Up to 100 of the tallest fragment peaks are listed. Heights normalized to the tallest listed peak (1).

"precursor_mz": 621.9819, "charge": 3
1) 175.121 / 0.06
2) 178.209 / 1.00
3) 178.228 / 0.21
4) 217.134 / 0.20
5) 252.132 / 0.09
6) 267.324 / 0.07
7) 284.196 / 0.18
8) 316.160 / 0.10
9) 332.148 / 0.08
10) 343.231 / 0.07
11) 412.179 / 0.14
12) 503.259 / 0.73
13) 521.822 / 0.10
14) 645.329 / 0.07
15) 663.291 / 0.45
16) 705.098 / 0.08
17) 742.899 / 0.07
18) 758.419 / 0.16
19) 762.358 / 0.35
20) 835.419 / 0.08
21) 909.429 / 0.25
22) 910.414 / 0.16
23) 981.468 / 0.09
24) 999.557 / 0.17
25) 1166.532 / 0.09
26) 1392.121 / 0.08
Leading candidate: GIILDSVDAAFVC[+57.0215]PGSSR [fairly high]
Molecular formula: C80H130N22O27S
Monoisotopic mass: 1862.9196 Da
Precursor mass error: +2.3 ppm
Backbone bonds with an ion: 7 of 17
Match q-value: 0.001
Precursor neutral mass: 1862.924 Da
Specificity: one end was not made by the enzyme
Stretches of unproven order: G1-I3, L4-V7, D8-A10, P14-S17
Fragment ions: 175.12 (y1) | 503.26 (y5) | 252.13 (y5^2) | 663.29 (y6) | 332.15 (y6^2) | 762.36 (y7) | 909.43 (y8) | 1166.53 (y11) | 284.20 (b3)

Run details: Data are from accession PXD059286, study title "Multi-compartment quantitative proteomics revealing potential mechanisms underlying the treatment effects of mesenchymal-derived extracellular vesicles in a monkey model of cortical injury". This one is from Macaca mulatta. The peptides come from proteins digested with trypsin. Fragmentation by HCD; spectra measured on Orbitrap Fusion Lumos.